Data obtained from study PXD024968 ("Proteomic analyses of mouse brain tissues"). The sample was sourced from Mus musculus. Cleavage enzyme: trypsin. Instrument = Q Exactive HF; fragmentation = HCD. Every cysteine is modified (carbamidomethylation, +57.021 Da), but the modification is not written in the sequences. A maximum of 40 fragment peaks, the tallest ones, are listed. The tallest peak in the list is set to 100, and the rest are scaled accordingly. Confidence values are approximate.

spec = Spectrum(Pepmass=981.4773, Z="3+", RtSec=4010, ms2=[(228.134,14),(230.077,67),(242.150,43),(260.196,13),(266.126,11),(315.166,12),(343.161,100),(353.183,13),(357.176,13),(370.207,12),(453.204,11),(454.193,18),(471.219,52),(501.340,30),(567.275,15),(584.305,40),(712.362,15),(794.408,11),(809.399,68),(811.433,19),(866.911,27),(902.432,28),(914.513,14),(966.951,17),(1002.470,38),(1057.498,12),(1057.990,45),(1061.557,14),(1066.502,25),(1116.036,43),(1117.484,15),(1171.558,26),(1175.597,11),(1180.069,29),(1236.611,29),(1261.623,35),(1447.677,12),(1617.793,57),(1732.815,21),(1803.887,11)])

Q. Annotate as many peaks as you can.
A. 260.196 [y2 +IK], 501.340 [y4 +QL], 1261.623 [y10], 1447.677 [y12 +AD], 1617.793 [y14 +GL], 809.399 [y14(2+)], 1732.815 [y15 +D], 866.911 [y15(2+)], 902.432 [y16(2+) +A], 966.951 [y17(2+) +E], 1002.470 [y18(2+) +A], 1066.502 [y19(2+) +Q], 1116.036 [y20(2+) +V], 1180.069 [y21(2+) +Q], 1236.611 [y22(2+) +L], 230.077 [b2 +ND], 343.161 [b3 +L], 471.219 [b4 +Q], 584.305 [b5 +L], 712.362 [b6 +Q], 811.433 [b7 +V], 1057.498 [y19-H2O(2+)], 1057.990 [y19-NH3(2+)], 1171.558 [y21-NH3(2+)], 453.204 [b4-H2O], 454.193 [b4-NH3], 567.275 [b5-NH3], 794.408 [b7-NH3], 315.166 [a3], 228.134 [internal QV], 242.150 [internal LQ], 357.176 [internal DLQ], 370.207 [internal QLQ]

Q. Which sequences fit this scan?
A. NDLQLQVQAEADGLADAEERCDQLIK [almost certain, 99%]